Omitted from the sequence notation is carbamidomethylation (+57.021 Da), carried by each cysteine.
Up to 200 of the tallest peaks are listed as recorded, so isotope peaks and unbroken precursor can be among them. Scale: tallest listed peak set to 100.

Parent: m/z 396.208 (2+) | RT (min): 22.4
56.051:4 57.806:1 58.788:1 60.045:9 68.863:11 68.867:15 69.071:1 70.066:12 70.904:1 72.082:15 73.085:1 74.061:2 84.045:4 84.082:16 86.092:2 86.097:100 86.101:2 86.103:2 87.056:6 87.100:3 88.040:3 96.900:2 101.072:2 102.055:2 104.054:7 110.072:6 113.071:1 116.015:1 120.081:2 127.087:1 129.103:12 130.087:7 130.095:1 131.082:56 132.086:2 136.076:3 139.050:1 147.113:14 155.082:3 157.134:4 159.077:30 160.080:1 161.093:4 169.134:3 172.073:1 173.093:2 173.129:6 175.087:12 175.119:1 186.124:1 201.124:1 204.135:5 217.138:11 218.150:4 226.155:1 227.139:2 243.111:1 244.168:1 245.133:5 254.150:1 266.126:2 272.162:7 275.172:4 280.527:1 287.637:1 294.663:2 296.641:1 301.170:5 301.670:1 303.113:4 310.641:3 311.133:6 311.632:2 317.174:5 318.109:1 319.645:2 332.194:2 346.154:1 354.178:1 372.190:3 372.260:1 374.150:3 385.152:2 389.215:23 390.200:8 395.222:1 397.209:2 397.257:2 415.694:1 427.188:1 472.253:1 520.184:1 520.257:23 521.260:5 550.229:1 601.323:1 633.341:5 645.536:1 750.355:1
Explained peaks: 60.05 (a1), 84.08 (Imm-K-17), 86.10 (Imm-L/I), 87.06 (Imm-N), 104.05 (Imm-M), 129.10 (y1-18), 130.09 (y1-17), 131.08 (a2), 132.09 (a2 13C), 147.11 (y1), 159.08 (b2), 160.08 (b2 13C), 172.07 (internal GN), 201.12 (y2-17), 217.14 (internal IM-28), 218.15 (y2), 243.11 (internal GNA), 244.17 (a3), 245.13 (internal IM), 254.15 (b3-18), 272.16 (b3), 303.11 (internal MGN), 317.17 (y6^2), 332.19 (y3), 372.19 (y4-17), 374.15 (internal MGNA), 389.22 (y4), 520.26 (y5), 521.26 (y5 13C), 633.34 (y6)
Assignment: SAIMGNAK
Est. probability: 99%
PTMs: none
Chemical formula: C32H58N10O11S
Share of listed intensity explained: 64%
Cleavages seen: 6 of 7
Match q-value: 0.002
Cleavage: one end was not made by the enzyme

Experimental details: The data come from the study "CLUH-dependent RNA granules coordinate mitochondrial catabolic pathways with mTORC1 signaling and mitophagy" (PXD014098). Species sampled: Mus musculus. Proteins extracted in 4% SDS, acetone precipitated, reduced/alkylated, LysC/trypsin digested, SDB-RPS StageTip desalted; Easy nLC 1000 with 50 cm C18 column, 240 min gradient, Q Exactive Plus DDA top10 HCD; MaxQuant LFQ. Experimental condition: material: primary hepatocytes; genotype: liver-specific Cluh knockout. Enzyme: trypsin. The fragments were produced by HCD.